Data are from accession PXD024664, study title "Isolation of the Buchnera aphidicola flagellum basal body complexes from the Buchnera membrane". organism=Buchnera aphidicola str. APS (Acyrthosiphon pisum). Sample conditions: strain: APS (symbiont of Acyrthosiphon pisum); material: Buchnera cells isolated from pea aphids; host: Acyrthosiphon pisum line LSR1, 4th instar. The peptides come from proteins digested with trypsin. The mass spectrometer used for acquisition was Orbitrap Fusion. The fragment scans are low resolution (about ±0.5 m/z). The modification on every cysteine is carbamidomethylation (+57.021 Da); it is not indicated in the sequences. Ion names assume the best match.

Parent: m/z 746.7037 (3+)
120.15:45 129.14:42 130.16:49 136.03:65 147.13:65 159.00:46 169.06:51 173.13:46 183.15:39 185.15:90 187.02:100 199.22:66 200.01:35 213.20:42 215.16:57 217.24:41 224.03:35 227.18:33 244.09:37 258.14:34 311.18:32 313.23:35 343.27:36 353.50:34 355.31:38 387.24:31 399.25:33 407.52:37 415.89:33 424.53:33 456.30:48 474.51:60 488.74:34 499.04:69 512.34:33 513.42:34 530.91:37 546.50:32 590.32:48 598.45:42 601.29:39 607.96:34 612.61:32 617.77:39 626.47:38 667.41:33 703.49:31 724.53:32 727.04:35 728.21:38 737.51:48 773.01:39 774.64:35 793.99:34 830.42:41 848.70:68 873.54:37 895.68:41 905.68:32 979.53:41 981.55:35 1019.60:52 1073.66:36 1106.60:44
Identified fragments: {"a1 or y1-18": 129.14, "y1": 147.13, "b3": 343.27, "b7^2+": 387.24, "b8^2+": 415.89, "b4": 456.30, "y5": 590.32, "b6": 626.47, "b12^2+": 667.41, "y6": 703.49, "b8": 830.42, "y9": 1019.60, "b10": 1106.60}
Sequence: RGELGIM[Oxidation]GM[Oxidation]ELNSDLAQIMK [very high]
Formula: C92H160N26O32S3
Monoisotopic mass: 2237.0854 Da
Mass error: +1.7 ppm
Explained intensity: 20%
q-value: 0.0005
Precursor neutral mass: 2237.089 Da
Order not fixed by the main ion series: R1-E3, G5-I6, M9-E10, S13-D14, A16-M19